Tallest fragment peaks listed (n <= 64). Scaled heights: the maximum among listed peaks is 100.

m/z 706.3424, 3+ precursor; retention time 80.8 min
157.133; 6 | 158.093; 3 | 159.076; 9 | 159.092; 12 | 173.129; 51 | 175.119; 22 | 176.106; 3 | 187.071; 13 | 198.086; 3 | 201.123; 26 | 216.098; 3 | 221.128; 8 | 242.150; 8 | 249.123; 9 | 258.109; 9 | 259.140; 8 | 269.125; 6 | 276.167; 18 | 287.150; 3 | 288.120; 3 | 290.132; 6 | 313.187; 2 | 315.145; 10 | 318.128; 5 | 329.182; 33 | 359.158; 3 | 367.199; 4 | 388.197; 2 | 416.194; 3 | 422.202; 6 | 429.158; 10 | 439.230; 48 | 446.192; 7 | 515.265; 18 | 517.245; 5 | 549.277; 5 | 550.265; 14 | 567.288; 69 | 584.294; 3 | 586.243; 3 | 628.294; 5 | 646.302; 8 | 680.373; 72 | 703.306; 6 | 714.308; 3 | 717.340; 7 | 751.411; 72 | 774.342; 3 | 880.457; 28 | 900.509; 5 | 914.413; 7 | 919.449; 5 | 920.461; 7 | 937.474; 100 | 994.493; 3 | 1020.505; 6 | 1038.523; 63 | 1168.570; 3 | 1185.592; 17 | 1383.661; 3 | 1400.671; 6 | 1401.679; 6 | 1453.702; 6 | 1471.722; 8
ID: SLQWMAGGTFTGEALQYTR [99%]
Molecular formula: C94H141N25O29S
Calculated mass: 2116.0048 Da
Explained intensity: 92%
Bonds covered: 15 of 18
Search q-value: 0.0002
Protein: Collagen alpha-1(VI) chain (COL6A1, P12109)
Order taken from the database: S1-L2, G7-T9
Explained peaks: 937.474 -> y8 | 680.373 -> y5 | 751.411 -> y6 | 567.288 -> y4 | 1038.523 -> y9 | 173.129 -> a2 | 439.230 -> y3 | 329.182 -> b3 | 880.457 -> y7 | 201.123 -> b2 | 175.119 -> y1 | 276.167 -> y2 | 515.265 -> b4 | 1185.592 -> y10 | 550.265 -> y4-NH3 | 187.071 -> GE internal | 159.092 -> imm. W | 315.145 -> QW internal | 159.076 -> GT internal | 258.109 -> GEA internal | 249.123 -> TF internal | 242.150 -> LQ internal | 259.140 -> y2-NH3 | 221.128 -> TF-CO internal | 1471.722 -> y14 | 646.302 -> b5 | 717.340 -> b6 | 914.413 -> b9-H2O | 290.132 -> WM-CO internal | 1401.679 -> y13 13C | 1020.505 -> y9-H2O | 1400.671 -> y13 | 422.202 -> y3-NH3 | 1453.702 -> y14-H2O | 628.294 -> b5-H2O | 549.277 -> y4-H2O | 318.128 -> WM internal | 367.199 -> y6-H2O++ | 1383.661 -> y13-NH3 | 584.294 -> y10-H2O++ | 158.093 -> y1-NH3 | 288.120 -> TGE internal | 287.150 -> QW-CO internal | 216.098 -> GGT internal | 1168.570 -> y10-NH3 | 198.086 -> GGT-H2O internal | 359.158 -> TGEA internal | 313.187 -> ALQ internal

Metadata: Source organism: Homo sapiens. Leaflets washed, sequential 0.5 M NaCl then 4 M GuHCl extraction; deglycosylation with PNGase F in H2 18O, reduction, alkylation, trypsin digestion, C18 cleanup; nanoLC-MS/MS data-dependent acquisition on Q Exactive HF. Recorded for this sample: material: aortic valve leaflet; extract: 4 M guanidine hydrochloride extract (core matrisome), deglycosylated. Digestion of the proteins employed trypsin. Instrument and fragmentation method: Q Exactive HF, HCD.